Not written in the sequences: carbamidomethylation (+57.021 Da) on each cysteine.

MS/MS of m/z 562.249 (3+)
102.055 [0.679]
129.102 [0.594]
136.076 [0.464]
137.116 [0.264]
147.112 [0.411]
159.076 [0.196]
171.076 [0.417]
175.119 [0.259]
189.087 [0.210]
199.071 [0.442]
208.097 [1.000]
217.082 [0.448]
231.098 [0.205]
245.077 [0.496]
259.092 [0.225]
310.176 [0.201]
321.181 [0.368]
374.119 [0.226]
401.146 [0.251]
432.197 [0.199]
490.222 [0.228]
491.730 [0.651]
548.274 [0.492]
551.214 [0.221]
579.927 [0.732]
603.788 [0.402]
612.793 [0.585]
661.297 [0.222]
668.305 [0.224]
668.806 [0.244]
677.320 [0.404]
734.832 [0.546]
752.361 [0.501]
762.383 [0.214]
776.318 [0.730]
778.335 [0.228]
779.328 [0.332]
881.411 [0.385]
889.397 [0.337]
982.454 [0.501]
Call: ESN(+0.98)EELTESCETKK, confident
Chemical formula: C66H109N17O32S; Calculated monoisotopic mass: 1683.7145 Da; Intensity explained: 61%; Cleavages seen: 9 of 13; Protein: Kininogen-1 (KNG1, P01042)
Peak assignments:
m/z 147.112: y_1 +K
m/z 752.361: y_6
m/z 881.411: y_7 +E
m/z 982.454: y_8 +T
m/z 491.730: y_8^2
m/z 548.274: y_9^2 +L
m/z 612.793: y_10^2 +E
m/z 677.320: y_11^2 +E
m/z 734.832: y_12^2 +N(+0.98)
m/z 490.222: y_12^3
m/z 778.335: y_13^2 +S
m/z 217.082: b_2 +ES
m/z 129.102: y_1-H2O
m/z 432.197: y_7-H2O^2
m/z 603.788: y_10-H2O^2
m/z 668.305: y_11-H2O^2
m/z 668.806: y_11-NH3^2
m/z 199.071: b_2-H2O
m/z 102.055: a_1
m/z 189.087: a_2
m/z 231.098: int TE
m/z 245.077: int N(+0.98)E
m/z 259.092: int EE
m/z 374.119: int N(+0.98)EE

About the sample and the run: The sample analysed here came from Homo sapiens. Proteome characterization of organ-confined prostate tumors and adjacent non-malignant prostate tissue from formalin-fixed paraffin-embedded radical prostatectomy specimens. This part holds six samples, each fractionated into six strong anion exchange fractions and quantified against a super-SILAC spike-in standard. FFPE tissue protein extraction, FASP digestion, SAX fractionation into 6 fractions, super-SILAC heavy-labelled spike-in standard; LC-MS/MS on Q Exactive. Recorded for this sample: material: prostate tissue, FFPE radical prostatectomy; extract: whole cell protein extract, FASP digest; method: super-SILAC spike-in, SAX fractionation, Q Exactive. The peptides come from proteins digested with trypsin. Ions fragmented via HCD.